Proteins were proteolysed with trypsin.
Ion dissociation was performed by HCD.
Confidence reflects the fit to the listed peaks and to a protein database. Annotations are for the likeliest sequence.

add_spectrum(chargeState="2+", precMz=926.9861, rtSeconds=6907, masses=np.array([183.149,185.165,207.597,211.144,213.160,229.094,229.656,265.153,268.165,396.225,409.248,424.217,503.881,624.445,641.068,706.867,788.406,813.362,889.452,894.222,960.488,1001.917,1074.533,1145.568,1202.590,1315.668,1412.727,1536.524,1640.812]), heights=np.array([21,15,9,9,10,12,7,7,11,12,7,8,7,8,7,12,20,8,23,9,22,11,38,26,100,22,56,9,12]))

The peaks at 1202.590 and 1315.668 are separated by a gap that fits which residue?
The peaks are 113.078 apart, matching leucine or isoleucine (L/I) with residue mass 113.084.

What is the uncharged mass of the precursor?
The calculation (m/z − 1.00728) × 2 returns 1851.958 Da.

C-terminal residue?
R, arginine.

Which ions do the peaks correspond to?
y6	788.406
y7 +T	889.452
y8 +A	960.488
y9 +N	1074.533
y10 +A	1145.568
y11 +G	1202.590
y12 +I	1315.668
y13 +P	1412.727
y13(2+)	706.867
y16 +GGN	1640.812
b2 +IV	213.160
b5-17	424.217
a2	185.165
int PI-28	183.149
int PI	211.144
int GGN	229.094
int PIG	268.165

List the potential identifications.
IVGGNPIGANATGQWIER - almost certain, 99%